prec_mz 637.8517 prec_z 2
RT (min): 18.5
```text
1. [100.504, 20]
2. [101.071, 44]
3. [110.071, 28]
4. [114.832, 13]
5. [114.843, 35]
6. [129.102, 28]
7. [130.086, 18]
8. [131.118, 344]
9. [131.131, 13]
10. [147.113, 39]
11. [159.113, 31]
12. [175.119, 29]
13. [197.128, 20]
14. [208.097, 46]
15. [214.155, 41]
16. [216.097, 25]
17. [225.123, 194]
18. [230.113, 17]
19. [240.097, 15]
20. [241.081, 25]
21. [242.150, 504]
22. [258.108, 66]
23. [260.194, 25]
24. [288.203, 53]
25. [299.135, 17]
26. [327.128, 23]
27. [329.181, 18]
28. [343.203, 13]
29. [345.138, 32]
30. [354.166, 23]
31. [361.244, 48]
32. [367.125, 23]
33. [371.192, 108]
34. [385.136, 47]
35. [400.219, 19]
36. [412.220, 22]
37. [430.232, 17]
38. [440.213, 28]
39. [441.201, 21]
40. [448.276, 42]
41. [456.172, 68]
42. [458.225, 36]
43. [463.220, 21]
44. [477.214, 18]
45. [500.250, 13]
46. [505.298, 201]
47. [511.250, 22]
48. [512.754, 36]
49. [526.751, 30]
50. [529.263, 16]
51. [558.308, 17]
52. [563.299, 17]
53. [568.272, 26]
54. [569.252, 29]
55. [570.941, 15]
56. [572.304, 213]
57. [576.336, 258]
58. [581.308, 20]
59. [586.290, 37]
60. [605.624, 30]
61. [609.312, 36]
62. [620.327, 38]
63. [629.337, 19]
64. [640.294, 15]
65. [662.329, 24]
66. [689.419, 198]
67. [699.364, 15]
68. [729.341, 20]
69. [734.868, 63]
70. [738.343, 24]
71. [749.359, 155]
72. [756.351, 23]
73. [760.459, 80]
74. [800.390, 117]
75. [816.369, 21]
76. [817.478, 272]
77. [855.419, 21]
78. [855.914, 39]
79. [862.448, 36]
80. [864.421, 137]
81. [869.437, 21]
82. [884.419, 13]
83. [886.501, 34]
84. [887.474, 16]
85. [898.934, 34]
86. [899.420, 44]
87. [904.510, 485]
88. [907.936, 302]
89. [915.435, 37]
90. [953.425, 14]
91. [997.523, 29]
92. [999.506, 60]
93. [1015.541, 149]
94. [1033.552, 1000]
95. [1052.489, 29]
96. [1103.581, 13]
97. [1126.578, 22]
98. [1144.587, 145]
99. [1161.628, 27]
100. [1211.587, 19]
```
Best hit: LQESGALAGSTLK, high, 99%
Modified residues: none
Mass error: +0.8 ppm
Share of listed intensity explained: 64%
Observed mass: 1273.689 Da
Peak assignments: imm(Q) 101.07; y1-H2O 129.10; y1-NH3 130.09; y1 147.11; a2 214.16; SGA internal 216.10; b2-NH3 225.12; QE-CO internal 230.11; QE-H2O internal 240.10; b2 242.15; QE internal 258.11; y2 260.19; QES-H2O internal 327.13; SGAL internal 329.18; QES internal 345.14; b3-NH3 354.17; y3 361.24; b3 371.19; a4 430.23; b4-H2O 440.21; b4-NH3 441.20; y4 448.28; b4 458.23; y5 505.30; b6-H2O 568.27; b6-NH3 569.25; y12-H2O++ 572.30; y6 576.34; y12++ 581.31; precursor-NH3++ 629.34; y7 689.42; b7 699.36; y8 760.46; y9 817.48; y10-H2O 886.50; y10 904.51; y11-H2O 1015.54; y11 1033.55; y12-NH3 1144.59
Likely co-fragmented peptide: VSQMTRPDHISNMEIR [z=3] - y1 175.12; y2 288.20; y5 662.33; y6 749.36; y7 862.45; b8 915.44; y8 999.51; b9 1052.49; y10 1211.59

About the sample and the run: Biological source: Akkermansia muciniphila ATCC BAA-835. Sample conditions: strain: MucT (ATCC BAA-835); material: cells; medium: basal medium; treatment: vehicle control; time: 21 h. The protease used was trypsin. Instrument: Orbitrap Exploris 480; fragmentation: HCD.